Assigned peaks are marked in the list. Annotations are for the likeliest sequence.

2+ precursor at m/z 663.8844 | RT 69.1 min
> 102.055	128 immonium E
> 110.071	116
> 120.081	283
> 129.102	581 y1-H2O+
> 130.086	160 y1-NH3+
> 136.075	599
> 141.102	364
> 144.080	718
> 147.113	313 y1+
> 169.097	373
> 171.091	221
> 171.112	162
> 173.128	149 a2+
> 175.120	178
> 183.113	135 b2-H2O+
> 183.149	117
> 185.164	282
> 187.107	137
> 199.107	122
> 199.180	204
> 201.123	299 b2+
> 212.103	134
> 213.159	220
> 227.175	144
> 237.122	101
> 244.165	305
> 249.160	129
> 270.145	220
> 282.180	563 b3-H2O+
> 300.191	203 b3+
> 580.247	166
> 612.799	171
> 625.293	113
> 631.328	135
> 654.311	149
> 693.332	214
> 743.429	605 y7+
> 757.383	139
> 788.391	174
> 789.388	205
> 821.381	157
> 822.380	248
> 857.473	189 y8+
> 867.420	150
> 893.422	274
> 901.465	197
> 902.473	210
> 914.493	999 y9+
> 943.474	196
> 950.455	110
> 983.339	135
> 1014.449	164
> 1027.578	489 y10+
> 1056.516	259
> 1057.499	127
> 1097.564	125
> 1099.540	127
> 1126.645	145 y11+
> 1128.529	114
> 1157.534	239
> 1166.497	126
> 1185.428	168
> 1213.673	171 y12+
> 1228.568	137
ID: ISVIGNPSLAEVK
Confidence in the match: firm, 98%
Competing matches: none found
Formula: C59H103N15O19
Mass error: -0.9 ppm
Bonds covered: 7 of 12
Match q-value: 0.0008
Precursor neutral mass: 1325.754 Da

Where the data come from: For digestion, trypsin was used. Mass spectrometer Orbitrap Exploris 480, fragmentation HCD.